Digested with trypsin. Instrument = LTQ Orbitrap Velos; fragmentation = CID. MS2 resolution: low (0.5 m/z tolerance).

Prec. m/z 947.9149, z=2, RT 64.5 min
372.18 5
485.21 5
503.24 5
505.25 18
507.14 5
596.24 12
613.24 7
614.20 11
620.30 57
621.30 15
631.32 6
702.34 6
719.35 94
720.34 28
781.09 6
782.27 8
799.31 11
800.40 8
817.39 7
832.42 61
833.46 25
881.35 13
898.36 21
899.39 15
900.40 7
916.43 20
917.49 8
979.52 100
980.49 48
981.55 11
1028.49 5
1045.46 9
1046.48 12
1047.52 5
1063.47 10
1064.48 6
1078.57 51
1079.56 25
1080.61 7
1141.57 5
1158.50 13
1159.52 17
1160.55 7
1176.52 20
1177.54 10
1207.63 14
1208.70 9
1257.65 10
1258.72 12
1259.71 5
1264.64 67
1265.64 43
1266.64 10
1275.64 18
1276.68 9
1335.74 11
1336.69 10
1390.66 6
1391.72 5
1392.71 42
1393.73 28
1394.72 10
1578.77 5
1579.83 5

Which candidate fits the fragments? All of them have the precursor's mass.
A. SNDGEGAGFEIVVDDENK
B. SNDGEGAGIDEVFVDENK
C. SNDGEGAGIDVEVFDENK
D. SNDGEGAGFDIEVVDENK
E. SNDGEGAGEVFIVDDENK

Option E. Matches (b and y ions) = 13 for A, 12 for B, 11 for C, 11 for D and 19 for E.

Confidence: firm, 99%
Marked peaks: 505.25 [y4], 620.30 [y5], 719.35 [y6], 832.42 [y7], 979.52 [y8], 1078.57 [y9], 1207.63 [y10], 1264.64 [y11], 1335.74 [y12], 1392.71 [y13], 1578.77 [y15], 503.24 [b5], 631.32 [b7], 817.39 [b9], 916.43 [b10], 1063.47 [b11], 1176.52 [b12], 1275.64 [b13], 1390.66 [b14], 372.18 [y3-H2O], 702.34 [y6-NH3], 781.09 [y15-H2O++], 485.21 [b5-H2O], 613.24 [b7-H2O], 614.20 [b7-NH3], 799.31 [b9-H2O], 898.36 [b10-H2O], 1045.46 [b11-H2O], 1046.48 [b11-NH3], 1158.50 [b12-H2O], 1159.52 [b12-NH3], 1257.65 [b13-H2O], 621.30 [y5 13C], 720.34 [y6 13C], 833.46 [y7 13C], 917.49 [b10 13C], 980.49 [y8 13C], 1047.52 [b11-NH3 13C], 1064.48 [b11 13C], 1079.56 [y9 13C], 1160.55 [b12-NH3 13C], 1177.54 [b12 13C], 1208.70 [y10 13C], 1265.64 [y11 13C], 1276.68 [b13 13C], 1336.69 [y12 13C], 1391.72 [b14 13C], 1393.73 [y13 13C], 1579.83 [y15 13C]